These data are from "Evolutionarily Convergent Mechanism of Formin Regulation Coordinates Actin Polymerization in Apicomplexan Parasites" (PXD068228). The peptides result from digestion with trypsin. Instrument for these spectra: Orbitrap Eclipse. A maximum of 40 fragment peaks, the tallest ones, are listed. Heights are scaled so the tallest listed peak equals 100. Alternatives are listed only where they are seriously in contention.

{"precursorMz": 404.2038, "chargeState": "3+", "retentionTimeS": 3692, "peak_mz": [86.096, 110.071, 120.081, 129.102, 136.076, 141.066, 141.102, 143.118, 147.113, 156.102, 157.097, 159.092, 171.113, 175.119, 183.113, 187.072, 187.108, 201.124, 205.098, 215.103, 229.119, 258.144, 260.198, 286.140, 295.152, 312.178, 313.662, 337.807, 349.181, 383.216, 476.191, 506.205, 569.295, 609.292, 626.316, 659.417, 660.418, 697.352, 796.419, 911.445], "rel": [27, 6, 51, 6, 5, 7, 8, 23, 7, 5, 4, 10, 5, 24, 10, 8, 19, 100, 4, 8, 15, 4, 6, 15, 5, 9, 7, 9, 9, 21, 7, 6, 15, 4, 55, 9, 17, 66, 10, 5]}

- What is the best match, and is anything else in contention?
  1. DLADVAGWAHR (0.99)

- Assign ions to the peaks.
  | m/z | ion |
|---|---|
| 175.119 | y1 |
| 312.178 | y2 |
| 383.216 | y3 |
| 569.295 | y4 |
| 626.316 | y5 |
| 313.662 | y5(2+) |
| 697.352 | y6 |
| 349.181 | y6(2+) |
| 796.419 | y7 |
| 911.445 | y8 |
| 229.119 | b2 |
| 295.152 | y2-NH3 |
| 609.292 | y5-NH3 |
| 201.124 | a2 |
| 143.118 | VA-CO internal |
| 171.113 | VA internal |
| 187.072 | AD internal |
| 187.108 | DV-CO internal |
| 215.103 | DV internal |
| 286.140 | ADV internal |
| 86.096 | imm L/I |
| 110.071 | imm H |
| 159.092 | imm W |

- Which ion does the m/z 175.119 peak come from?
  At m/z 175.119: y1, corresponding to the last residue (R), charge 1+.

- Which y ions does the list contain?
  y1, y2, y3, y4, y5, y6, y7 and y8.

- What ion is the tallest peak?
  What appears at m/z 201.124 is a2, namely the first 2 residues (DL), charge 1+, minus CO.